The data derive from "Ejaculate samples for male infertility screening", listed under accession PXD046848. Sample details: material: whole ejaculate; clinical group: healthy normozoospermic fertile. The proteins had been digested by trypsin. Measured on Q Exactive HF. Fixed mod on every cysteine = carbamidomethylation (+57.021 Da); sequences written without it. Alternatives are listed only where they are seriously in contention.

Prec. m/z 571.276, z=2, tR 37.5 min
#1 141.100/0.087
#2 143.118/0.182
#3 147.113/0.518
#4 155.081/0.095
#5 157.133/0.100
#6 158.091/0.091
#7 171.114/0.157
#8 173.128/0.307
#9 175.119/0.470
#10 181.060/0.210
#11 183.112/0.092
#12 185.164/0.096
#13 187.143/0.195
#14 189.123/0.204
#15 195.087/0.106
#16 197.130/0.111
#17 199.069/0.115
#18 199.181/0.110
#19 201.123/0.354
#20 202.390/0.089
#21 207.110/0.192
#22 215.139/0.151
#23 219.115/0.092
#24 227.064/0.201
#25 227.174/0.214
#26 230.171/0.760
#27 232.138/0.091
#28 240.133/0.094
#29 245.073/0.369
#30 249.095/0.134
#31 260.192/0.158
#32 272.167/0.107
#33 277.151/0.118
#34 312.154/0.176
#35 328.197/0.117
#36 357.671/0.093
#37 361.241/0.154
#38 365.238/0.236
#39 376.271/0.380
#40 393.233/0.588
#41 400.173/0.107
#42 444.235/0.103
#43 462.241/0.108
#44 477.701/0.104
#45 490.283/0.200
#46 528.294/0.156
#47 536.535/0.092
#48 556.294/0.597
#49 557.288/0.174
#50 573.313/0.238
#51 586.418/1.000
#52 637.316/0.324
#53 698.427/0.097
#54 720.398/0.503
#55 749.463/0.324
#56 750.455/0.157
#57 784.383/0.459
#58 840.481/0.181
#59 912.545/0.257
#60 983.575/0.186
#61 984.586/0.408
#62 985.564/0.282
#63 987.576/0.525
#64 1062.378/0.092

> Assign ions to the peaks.
147.113 → y1
227.064 → b2-H2O
245.073 → b2
260.192 → y2
361.241 → y3
490.283 → y4
637.316 → y5
784.383 → y6

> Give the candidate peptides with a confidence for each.
* EDIFM[Oxidation]ETLK (0.99)